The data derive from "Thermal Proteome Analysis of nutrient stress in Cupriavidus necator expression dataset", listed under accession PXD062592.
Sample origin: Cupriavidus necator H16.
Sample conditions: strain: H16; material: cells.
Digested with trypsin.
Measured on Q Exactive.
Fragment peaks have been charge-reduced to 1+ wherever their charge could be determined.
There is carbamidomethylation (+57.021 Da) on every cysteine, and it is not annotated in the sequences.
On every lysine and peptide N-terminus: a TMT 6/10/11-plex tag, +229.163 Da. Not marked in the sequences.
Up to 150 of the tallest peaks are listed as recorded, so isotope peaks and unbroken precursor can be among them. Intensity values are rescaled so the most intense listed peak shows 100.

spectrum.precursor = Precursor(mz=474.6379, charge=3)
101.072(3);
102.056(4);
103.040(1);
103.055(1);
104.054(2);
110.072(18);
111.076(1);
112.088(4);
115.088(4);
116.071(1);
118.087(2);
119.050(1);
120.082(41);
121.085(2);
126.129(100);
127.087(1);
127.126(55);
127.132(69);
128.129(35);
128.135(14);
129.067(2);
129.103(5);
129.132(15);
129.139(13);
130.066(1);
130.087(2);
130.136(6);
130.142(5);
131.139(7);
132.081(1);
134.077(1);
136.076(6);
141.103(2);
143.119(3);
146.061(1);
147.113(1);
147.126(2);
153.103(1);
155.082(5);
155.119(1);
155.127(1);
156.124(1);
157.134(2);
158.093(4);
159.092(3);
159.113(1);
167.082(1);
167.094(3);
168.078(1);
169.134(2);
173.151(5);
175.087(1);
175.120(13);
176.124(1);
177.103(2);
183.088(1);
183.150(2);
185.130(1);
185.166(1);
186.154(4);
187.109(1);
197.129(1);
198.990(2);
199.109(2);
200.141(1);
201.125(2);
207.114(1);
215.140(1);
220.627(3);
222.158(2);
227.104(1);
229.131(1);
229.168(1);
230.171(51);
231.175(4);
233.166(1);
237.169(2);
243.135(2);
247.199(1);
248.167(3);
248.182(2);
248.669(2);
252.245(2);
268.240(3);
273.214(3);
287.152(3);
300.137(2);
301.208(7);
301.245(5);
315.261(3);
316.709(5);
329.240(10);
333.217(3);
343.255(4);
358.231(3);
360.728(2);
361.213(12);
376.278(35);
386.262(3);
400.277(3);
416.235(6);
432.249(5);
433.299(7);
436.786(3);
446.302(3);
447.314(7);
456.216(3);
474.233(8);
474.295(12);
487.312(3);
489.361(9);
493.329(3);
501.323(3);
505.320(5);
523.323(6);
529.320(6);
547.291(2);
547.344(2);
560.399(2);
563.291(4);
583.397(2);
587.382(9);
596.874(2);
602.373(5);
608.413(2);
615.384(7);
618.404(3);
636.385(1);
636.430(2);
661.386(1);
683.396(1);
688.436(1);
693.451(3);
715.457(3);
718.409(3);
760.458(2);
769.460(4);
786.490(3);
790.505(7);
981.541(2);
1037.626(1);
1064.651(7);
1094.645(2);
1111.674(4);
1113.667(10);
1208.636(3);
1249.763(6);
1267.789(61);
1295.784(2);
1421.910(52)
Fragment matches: 376.278 y1+; 489.361 y2+; 636.430 y3+; 693.451 y4+; 790.505 y5+; 547.344 y7++; 329.240 b1+; 316.709 b3++; 786.490 b5+; 615.384 b3-NH3+; 769.460 b5-NH3+; 301.245 a1+; 1421.910 precursor+; 112.088 imm(R-NH3); 120.082 imm(F); 230.171 intact tag; 126.129 reporter; 127.126 reporter; 127.132 reporter; 128.129 reporter; 128.135 reporter; 129.132 reporter; 129.139 reporter; 130.136 reporter; 130.142 reporter; 131.139 reporter; 121.085 imm(F) M+1; 231.175 intact tag M+1
Plausible peptides:
1. VFRPGFLK (high)
Modified residues: only the fixed ones; Formula: C64[13C]8H114N14[15N]2O13; Theoretical neutral mass: 1420.8960 Da; Precursor error: -2.9 ppm; Share of listed intensity explained: 57%; Bond coverage: 6 of 7; Observed mass: 1420.892 Da; Order not fixed by the main ion series: F2-R3